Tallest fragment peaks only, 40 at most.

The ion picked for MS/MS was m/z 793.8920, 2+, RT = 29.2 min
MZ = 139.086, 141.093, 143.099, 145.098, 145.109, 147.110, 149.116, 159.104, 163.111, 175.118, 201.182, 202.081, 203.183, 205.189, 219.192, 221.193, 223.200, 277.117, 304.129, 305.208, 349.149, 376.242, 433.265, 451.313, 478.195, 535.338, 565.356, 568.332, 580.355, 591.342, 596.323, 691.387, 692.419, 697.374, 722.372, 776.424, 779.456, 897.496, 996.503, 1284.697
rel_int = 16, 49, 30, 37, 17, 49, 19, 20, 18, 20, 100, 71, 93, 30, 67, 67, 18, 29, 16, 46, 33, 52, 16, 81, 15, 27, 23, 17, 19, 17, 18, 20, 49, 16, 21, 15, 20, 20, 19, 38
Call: SNFELC(+57.02)QQEK(+304.21), high
PTMs: carbamidomethylation on C6 and an iTRAQ 8-plex tag on K10
Calculated mass: 1585.7713 Da
Matched intensity: 19%
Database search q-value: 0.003
From protein: Putative myosin heavy chain, non-muscle-like (C7M84_023302, A0A3R7MQU7)
Organism: Penaeus vannamei
Peak identities: 451.31 y1; 202.08 b2; 349.15 b3; 691.39 y3-NH3; 580.36 y2; 996.50 y5; 478.20 b4

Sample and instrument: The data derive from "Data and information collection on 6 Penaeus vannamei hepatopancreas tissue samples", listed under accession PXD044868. Sample organism: Penaeus vannamei. Shrimp (Penaeus vannamei) were injected with dsRNA against interferon regulatory factor (PvIRF) or control EGFP dsRNA, then infected with white spot syndrome virus 12 h later. Hepatopancreas was collected 12 h after infection, pooled into three subgroups per group, and profiled by iTRAQ quantitative proteomics. Experimental condition: material: hepatopancreas; treatment: white spot syndrome virus infection; time: 12 h post infection. The proteins underwent trypsin digestion. The instrument in this experiment was Q Exactive HF.